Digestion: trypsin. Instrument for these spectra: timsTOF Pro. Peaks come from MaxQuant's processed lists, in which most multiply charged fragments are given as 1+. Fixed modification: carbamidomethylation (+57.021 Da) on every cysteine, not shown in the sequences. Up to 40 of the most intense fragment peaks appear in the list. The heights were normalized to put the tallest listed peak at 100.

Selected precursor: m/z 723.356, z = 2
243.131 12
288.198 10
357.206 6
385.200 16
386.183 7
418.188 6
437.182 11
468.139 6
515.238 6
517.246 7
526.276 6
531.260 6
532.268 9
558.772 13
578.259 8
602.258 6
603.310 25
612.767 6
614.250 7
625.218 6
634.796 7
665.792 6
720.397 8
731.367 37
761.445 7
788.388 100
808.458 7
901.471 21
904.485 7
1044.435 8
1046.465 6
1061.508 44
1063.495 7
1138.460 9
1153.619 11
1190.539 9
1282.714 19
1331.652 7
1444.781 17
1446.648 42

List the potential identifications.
{"AALECLGQAEDLR": 0.99}

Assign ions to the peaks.
243.131	int. LE
288.198	y2+
386.183	y7-NH3++
515.238	y4-NH3+
531.260	y9++
532.268	y4+
603.310	y5+
731.367	y6+
788.388	y7+
901.471	y8+
1061.508	y9+
1190.539	y10+

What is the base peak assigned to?
The signal at m/z 788.388 is annotated y7+: the last 7 residues (GQAEDLR), charge 1+.

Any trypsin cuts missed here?
Zero missed sites.

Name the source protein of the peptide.
Interferon-induced protein with tetratricopeptide repeats 3 (Ifit3, Q64345), residues 69 to 81 (shared; other genes: 1).